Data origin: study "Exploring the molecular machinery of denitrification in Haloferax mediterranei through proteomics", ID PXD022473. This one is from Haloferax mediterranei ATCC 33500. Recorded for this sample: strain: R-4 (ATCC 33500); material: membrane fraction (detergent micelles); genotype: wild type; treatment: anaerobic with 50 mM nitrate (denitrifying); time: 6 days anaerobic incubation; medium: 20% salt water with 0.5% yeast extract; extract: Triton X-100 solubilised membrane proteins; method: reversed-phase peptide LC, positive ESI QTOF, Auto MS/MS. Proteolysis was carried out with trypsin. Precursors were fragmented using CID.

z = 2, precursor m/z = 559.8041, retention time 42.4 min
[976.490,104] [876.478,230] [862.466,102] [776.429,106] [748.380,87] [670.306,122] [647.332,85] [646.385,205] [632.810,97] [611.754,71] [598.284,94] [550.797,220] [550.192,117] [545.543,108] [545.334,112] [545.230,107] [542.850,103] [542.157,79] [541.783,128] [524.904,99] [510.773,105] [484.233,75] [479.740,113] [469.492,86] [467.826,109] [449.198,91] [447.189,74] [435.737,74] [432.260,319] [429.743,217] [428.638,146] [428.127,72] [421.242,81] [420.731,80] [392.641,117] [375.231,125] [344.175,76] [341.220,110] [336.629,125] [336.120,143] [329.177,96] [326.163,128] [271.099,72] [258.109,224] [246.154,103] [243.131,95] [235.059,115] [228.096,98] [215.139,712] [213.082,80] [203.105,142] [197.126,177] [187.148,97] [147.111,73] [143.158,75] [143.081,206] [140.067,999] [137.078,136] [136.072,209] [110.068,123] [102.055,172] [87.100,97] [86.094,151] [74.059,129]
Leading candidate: EITETLGTVR [confident]
Mods: none; Formula: C47H83N13O18; Calculated monoisotopic mass: 1117.5979 Da; Backbone bonds with an ion: 6 of 9; From protein: UPF0145 protein HFX_1454 (HFX_1454, I3R4K2); Position in protein: 13-22; Measured neutral mass: 1117.594 Da; Order not fixed by the main ion series: E1-I2, T8-R10
Peak identities:
215.139,a2
432.260,y4
876.478,y8
550.797,parent-18^2
429.743,y8-18^2
646.385,y6
102.055,a1
86.094,imm. L/I
74.059,imm. T
326.163,b3-18
375.231,y3
545.334,y5
243.131,b2
344.175,b3